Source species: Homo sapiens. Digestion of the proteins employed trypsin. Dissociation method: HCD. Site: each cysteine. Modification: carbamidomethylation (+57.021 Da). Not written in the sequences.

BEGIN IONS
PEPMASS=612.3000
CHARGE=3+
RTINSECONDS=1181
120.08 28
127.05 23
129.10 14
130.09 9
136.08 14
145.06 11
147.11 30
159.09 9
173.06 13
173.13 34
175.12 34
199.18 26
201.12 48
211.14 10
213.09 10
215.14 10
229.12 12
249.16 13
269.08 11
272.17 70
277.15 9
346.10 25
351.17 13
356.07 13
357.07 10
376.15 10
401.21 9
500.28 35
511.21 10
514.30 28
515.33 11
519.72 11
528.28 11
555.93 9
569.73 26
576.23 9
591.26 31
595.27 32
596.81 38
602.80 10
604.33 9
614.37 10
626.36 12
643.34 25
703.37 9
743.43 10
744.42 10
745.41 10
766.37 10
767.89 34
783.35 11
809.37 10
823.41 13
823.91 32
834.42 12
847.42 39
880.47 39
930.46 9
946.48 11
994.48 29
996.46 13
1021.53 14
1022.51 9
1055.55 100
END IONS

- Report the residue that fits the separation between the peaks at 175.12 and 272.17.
  The step is 97.05; proline (P) has residue mass 97.05 and matches it.

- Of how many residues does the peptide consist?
  Peptide length = 16 residues.

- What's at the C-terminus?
  Arginine [R].

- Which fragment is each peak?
  145.06 (a2), 173.06 (b2), 175.12 (y1), 272.17 (y2), 401.21 (y3), 500.28 (y4), 528.28 (y9^2), 596.81 (y10^2), 703.37 (y12^2), 767.89 (y13^2), 823.41 (y14-NH3^2), 1055.55 (y9)

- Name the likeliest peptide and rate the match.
  1) GDQENVHPDVMLVQ(deam)PR, 0.99

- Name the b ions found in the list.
  b2.

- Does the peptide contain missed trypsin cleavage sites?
  The peptide contains none.